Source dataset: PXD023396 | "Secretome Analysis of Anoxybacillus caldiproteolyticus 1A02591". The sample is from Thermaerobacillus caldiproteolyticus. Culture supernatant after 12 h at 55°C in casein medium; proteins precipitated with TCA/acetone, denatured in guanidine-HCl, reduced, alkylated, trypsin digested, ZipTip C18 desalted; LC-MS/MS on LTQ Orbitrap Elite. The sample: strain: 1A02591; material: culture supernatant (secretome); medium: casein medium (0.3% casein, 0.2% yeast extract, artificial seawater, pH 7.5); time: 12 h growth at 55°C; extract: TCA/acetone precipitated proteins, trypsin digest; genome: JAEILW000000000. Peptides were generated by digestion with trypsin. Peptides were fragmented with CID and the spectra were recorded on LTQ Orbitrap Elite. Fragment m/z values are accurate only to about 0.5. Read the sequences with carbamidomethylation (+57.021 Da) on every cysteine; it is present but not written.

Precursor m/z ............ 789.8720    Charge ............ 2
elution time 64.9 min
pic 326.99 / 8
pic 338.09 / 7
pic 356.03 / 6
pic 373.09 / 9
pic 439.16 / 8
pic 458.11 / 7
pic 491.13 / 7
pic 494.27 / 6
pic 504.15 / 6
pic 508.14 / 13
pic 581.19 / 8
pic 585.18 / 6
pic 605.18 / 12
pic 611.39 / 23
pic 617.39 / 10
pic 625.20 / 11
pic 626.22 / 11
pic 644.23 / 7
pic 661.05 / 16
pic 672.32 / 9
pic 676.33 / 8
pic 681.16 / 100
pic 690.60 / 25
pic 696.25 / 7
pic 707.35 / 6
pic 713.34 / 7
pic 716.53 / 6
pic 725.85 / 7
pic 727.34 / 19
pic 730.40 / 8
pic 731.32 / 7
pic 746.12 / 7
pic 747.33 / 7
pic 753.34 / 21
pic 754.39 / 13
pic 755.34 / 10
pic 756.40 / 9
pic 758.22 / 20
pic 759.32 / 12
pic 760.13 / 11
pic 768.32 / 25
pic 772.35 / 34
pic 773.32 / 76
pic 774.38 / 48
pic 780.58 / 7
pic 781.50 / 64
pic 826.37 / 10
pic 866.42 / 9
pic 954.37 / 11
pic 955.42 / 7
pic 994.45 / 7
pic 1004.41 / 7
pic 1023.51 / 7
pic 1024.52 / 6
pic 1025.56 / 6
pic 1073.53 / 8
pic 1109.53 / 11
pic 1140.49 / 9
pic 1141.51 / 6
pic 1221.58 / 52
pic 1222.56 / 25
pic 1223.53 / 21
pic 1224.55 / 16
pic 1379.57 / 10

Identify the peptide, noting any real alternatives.
AFHNDQLGAWYEK 99%

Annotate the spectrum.
- 338.09: b3-H2O
- 356.03: b3
- 439.16: y3
- 585.18: b5
- 625.20: y4
- 681.16: y11^2
- 713.34: b6
- 753.34: y6
- 754.39: y6 isotope
- 826.37: b7
- 866.42: y7
- 954.37: b9
- 955.42: b9 isotope
- 994.45: y8
- 1109.53: y9
- 1140.49: b10
- 1141.51: b10 isotope
- 1223.53: y10
- 1224.55: y10 isotope

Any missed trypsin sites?
Zero.

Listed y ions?
y3, y4, y6, y7, y8, y9, y10 and y11.

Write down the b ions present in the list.
b3, b5, b6, b7, b9 and b10.